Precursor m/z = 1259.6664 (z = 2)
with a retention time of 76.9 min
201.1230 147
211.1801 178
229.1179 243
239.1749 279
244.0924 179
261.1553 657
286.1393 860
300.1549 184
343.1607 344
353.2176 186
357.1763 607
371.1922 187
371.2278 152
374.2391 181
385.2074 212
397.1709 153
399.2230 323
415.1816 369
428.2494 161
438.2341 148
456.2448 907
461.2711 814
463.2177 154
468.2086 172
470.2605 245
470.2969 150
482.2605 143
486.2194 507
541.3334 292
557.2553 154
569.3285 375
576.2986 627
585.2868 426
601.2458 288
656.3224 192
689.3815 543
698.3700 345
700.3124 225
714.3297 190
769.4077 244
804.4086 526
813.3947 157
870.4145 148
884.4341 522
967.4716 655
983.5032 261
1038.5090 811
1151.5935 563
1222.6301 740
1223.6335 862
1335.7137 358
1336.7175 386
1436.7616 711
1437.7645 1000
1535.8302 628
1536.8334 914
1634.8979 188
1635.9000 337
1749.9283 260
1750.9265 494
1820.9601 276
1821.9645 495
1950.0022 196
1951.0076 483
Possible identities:
- AVIDGLEADVVTLALAYDIDSINK: 98%
Modified residues: none | Monoisotopic mass: 2517.3214 Da | Error: -1.3 ppm | Bonds covered: 19 of 23 | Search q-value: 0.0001 | Order not shown by the fragments: A1-D4, N23-K24
Explained peaks: 261.1553 is y2 +NK | 374.2391 is y3 +I | 461.2711 is y4 +S | 576.2986 is y5 +D | 689.3815 is y6 +I | 804.4086 is y7 +D | 967.4716 is y8 +Y | 1038.5090 is y9 +A | 1151.5935 is y10 +L | 1222.6301 is y11 +A | 1335.7137 is y12 +L | 1436.7616 is y13 +T | 1535.8302 is y14 +V | 1634.8979 is y15 +V | 1749.9283 is y16 +D | 1820.9601 is y17 +A | 1950.0022 is y18 +E | 399.2230 is b4 | 456.2448 is b5 +G | 569.3285 is b6 +L | 698.3700 is b7 +E | 769.4077 is b8 +A | 884.4341 is b9 +D | 983.5032 is b10 +V | 438.2341 is b5-H2O | 371.2278 is a4 | 428.2494 is a5 | 541.3334 is a6 | 201.1230 is int(VT) | 229.1179 is int(ID) | 286.1393 is int(IDG) | 300.1549 is int(GLE) | 371.1922 is int(GLEA) | 385.2074 is int(VIDG) | 415.1816 is int(DGLE) | 463.2177 is int(LAYD) | 1223.6335 is y11 isotope | 1336.7175 is y12 isotope | 1437.7645 is y13 isotope | 1536.8334 is y14 isotope | 1635.9000 is y15 isotope | 1750.9265 is y16 isotope | 1821.9645 is y17 isotope

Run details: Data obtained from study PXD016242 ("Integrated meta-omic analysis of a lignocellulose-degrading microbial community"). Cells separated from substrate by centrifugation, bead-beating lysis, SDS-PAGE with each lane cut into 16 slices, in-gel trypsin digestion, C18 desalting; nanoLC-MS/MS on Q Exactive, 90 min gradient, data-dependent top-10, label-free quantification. The sample: organism: SEM1b microbial consortium (Ruminiclostridium thermocellum, Coprothermobacter proteolyticus, Methanothermobacter thermautotrophicus and others); material: cells from culture; medium: spruce cellulose medium; time: 13 h. Proteolysis was carried out with trypsin. Which instrument and fragmentation? Q Exactive and HCD.